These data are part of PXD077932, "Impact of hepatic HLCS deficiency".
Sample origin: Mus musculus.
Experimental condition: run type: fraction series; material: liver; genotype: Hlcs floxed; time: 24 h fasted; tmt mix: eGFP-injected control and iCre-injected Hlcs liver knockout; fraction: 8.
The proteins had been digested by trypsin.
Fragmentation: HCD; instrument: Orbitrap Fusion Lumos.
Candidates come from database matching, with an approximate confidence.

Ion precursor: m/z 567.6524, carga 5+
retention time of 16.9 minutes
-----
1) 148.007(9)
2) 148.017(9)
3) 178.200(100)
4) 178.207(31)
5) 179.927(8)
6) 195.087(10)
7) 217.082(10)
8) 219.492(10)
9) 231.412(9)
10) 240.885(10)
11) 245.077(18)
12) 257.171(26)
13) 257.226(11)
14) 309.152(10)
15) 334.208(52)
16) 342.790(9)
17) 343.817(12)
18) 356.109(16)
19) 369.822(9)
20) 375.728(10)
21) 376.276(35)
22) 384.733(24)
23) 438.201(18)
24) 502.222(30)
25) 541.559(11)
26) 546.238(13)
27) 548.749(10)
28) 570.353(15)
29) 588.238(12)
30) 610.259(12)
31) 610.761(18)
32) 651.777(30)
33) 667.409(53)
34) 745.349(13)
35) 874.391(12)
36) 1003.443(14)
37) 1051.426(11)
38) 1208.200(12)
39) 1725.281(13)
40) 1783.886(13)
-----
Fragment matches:
m/z 376.28: y1 +K(tmt)
m/z 257.17: y2++ +H
m/z 570.35: y3 +G
m/z 667.41: y4 +P
m/z 334.21: y4++
m/z 384.73: y5++ +T
m/z 195.09: b2 +GH
m/z 745.35: b6
m/z 874.39: b7 +E
m/z 1003.44: b8 +E
m/z 502.22: b8++
m/z 610.26: b10++ +SE
m/z 375.73: y5-H2O++
m/z 651.78: b11-H2O++
m/z 217.08: int. ES
m/z 245.08: int. ED
m/z 610.76: b10++ isotope
Call: GHRHQEEESETEEDEEDTPGHK(tmt) - highly likely
Modified residues: a TMT 6/10/11-plex tag on K22
Chemical formula: C111[13C]4H173N34[15N]O49
Error: +1.1 ppm
Intensity explained: 51%
Backbone bonds with an ion: 10 of 21
Species: Homo sapiens
Observed mass: 2833.226 Da
Order taken from the database: G1-H2, R3-E6, S9-E10, T11-D17